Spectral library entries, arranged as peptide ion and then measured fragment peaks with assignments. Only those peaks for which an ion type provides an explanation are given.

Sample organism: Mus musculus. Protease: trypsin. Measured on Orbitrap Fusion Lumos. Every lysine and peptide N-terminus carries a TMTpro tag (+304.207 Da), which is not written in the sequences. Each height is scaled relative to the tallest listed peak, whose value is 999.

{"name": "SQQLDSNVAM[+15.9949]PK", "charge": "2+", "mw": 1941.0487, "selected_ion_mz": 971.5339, "masses": [305.2138, 451.3184, 520.3057, 548.3719, 631.4094, 648.3622, 702.4452, 761.4468, 766.4404, 876.4729, 1077.5436, 1148.6176, 1176.6129, 1247.6582, 1330.6881], "heights": [232, 174, 119, 999, 195, 211, 149, 175, 147, 221, 374, 115, 257, 248, 190], "label": ["whole tag", "y1", "b2", "y2", "y3-CH4SO", "b3", "y4-CH4SO", "b4", "y4", "b5", "b7", "a8", "b8", "b9", "b10-CH4SO"]}
Assignment confidence: 0.99

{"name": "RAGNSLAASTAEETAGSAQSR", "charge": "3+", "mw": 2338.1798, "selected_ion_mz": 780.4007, "masses": [175.1178, 461.2464, 548.2782, 605.2999, 676.3370, 762.4524, 773.4210, 777.3839, 790.4487, 875.5379, 903.5331, 906.4268, 946.5743, 957.5413, 974.5696, 1017.4607, 1017.6108, 1035.4690, 1045.6066, 1104.6428, 1106.5085, 1114.6277, 1132.6383, 1205.6912, 1207.5540, 1215.6760, 1233.6865, 1286.7134, 1294.5851, 1304.7236, 1365.6244, 1433.7656, 1436.6615, 1562.8076, 1645.8439, 1663.8569], "heights": [278, 131, 159, 714, 700, 192, 298, 926, 332, 435, 436, 847, 389, 169, 999, 156, 359, 827, 823, 241, 688, 320, 722, 256, 341, 463, 507, 237, 445, 408, 296, 557, 198, 378, 130, 139], "label": ["y1", "y4", "y5", "y6", "y7", "a5", "b5-NH3", "y8", "b5", "a6", "b6", "y9", "a7", "b7-NH3", "b7", "y10-H2O", "a8", "y10", "b8", "a9", "y11", "b9-H2O", "b9", "a10", "y12", "b10-H2O", "b10", "b11-H2O", "y13", "b11", "y14", "b12", "y15", "b13", "b14-H2O", "b14"]}
Assignment confidence: 0.99